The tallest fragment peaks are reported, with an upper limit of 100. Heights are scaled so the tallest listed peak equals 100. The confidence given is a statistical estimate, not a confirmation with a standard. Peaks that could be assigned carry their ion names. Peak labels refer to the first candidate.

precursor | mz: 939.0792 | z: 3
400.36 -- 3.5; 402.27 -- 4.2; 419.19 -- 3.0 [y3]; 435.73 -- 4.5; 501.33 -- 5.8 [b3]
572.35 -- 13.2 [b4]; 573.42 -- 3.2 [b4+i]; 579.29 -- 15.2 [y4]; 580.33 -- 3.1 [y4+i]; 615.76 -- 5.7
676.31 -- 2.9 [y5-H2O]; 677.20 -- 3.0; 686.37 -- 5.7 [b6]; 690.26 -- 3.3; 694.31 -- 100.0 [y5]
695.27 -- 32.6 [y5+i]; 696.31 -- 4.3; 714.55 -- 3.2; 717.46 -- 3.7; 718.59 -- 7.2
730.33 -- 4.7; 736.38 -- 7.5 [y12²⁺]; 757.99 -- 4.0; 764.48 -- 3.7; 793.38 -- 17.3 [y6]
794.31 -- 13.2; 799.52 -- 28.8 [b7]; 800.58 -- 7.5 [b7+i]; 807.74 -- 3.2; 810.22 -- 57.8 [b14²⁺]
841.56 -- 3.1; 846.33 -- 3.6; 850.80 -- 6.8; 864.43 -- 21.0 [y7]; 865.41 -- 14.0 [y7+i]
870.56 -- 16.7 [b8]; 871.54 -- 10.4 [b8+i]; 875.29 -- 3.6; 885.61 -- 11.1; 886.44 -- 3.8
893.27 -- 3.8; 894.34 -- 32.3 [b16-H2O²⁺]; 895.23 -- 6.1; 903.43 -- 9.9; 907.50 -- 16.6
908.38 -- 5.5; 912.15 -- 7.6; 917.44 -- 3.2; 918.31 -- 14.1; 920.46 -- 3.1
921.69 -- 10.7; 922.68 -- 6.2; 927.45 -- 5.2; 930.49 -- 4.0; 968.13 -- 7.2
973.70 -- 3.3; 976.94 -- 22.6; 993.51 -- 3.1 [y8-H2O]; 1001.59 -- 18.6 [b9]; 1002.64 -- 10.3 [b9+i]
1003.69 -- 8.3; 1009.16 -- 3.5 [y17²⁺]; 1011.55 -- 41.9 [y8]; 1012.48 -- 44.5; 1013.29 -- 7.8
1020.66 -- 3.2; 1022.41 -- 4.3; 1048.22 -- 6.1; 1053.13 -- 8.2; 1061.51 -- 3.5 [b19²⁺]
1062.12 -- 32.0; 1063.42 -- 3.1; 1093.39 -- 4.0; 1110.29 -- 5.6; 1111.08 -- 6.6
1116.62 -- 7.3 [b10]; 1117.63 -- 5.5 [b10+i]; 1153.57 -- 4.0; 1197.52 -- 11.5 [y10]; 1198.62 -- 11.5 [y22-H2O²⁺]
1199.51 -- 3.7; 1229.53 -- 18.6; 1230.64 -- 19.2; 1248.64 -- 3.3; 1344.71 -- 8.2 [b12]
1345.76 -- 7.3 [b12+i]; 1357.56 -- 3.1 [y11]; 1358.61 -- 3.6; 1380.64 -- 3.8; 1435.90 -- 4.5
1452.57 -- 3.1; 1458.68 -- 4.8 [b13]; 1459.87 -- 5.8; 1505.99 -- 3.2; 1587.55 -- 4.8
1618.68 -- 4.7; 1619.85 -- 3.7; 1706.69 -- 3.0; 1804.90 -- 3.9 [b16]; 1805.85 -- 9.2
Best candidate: [TMT6plex]-GDVAGGLAMDIDNC[Carbamidomethyl]SVM[Oxidation]AVDC[Carbamidomethyl]EDR 99%
Molecular formula: C108[13C]4H184N31[15N]O44S4; Monoisotopic mass: 2814.2132 Da; From protein: DCC-interacting protein 13-alpha (APPL1, Q9UKG1); Order taken from the database: G1-V3, I11-D12, S15-V16, E22-R24

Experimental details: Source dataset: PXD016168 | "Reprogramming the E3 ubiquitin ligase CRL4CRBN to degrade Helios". Taxon: Homo sapiens. Conditions of this sample: run type: fraction series; strain: Jurkat; material: cells; health: T-cell acute lymphoblastic leukemia cell line; time: 4 hours; tmt channels: vehicle (DMSO) x3, ALV1 1 µM, ALV2 1 µM; fraction: 22. The digesting enzyme was trypsin. Instrument: Orbitrap Fusion Lumos; fragmentation: CID. The fragment scans are low resolution (about ±0.5 m/z).